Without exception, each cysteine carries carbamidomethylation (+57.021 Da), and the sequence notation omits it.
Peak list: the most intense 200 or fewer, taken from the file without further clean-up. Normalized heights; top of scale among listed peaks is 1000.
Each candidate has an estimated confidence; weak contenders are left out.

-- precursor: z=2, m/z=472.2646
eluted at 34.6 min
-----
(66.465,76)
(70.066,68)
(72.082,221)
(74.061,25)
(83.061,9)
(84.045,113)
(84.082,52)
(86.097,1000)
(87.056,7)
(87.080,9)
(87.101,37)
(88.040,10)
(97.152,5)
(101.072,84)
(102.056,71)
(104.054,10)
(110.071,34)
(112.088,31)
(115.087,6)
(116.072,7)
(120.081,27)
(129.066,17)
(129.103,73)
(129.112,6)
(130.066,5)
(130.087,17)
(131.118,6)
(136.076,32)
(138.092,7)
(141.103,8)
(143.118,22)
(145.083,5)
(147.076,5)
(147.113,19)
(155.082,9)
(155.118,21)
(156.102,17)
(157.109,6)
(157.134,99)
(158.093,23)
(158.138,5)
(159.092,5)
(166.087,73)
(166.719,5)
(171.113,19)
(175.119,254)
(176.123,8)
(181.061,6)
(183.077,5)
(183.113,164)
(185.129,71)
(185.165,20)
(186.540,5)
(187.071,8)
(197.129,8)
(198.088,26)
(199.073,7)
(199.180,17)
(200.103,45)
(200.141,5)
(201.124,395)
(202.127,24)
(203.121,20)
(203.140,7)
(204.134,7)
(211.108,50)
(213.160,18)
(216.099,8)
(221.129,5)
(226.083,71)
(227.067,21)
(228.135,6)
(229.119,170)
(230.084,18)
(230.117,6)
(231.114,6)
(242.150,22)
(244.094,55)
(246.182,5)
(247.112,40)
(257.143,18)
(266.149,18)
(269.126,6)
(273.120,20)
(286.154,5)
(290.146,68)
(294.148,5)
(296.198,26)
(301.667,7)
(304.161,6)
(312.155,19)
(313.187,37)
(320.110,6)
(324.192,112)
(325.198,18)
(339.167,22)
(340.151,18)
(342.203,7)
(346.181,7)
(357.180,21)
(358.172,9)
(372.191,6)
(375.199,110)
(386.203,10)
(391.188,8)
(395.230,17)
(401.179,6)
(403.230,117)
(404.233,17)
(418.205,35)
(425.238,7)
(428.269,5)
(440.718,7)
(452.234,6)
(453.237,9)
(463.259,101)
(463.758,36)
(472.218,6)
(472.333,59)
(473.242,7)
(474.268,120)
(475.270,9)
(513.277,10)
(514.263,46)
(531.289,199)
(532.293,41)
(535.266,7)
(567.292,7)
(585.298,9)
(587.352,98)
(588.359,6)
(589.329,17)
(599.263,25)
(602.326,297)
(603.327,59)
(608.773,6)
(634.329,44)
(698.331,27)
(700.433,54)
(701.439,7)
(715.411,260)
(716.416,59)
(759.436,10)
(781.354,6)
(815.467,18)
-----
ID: QDILVAER
Chance of being right: 98%
Mods: none | Elemental formula: C40H70N12O14 | Calculated monoisotopic mass: 942.5134 Da | Matched intensity: 42% | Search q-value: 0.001 | Protein: DUF4910 domain-containing protein (Pden_0089, A1AY62) | Organism: Paracoccus denitrificans
Peak identities:
86.097 imm L/I
175.119 y1
72.082 imm V
474.268 y4
84.045 imm E-H2O
375.199 y3
463.259 prec-H2O++
587.352 y5
101.072 a1
102.056 imm E
226.083 b2-H2O
244.094 b2
700.433 y6
87.101 imm L/I M+1
463.758 prec-H2O++ M+1
112.088 imm R-NH3
158.093 y1-NH3
339.167 b3-H2O
143.118 int. VA-CO
227.067 b2-NH3
357.180 b3
185.165 int. LV-CO
171.113 int. VA
815.467 y7
340.151 b3-NH3
213.160 int. LV
88.040 imm D
358.172 y3-NH3
453.237 b4-NH3
475.270 y4 M+1
216.099 a2
176.123 y1 M+1
701.439 y6 M+1
157.109 y1-H2O
588.359 y5 M+1
129.112 imm R
304.161 y2
286.154 y2-H2O
Probable second peptide in the scan: EVLAQIDR (2+, m/z 472.26): b2 229.119, y2 290.146, b3 342.203, y3 403.230, y4 531.289, y5 602.326, y6 715.411

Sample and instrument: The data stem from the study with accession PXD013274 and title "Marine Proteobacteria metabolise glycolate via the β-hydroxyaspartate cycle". Species of origin: Paracoccus denitrificans PD1222. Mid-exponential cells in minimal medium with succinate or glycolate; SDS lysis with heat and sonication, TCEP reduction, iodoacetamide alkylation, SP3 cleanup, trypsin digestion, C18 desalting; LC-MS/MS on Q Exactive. Recorded for this sample: strain: PD1222; material: cells; time: mid-exponential phase; extract: SDS lysate, tryptic peptides (SP3). The digesting enzyme was trypsin. MS/MS acquired on Q Exactive.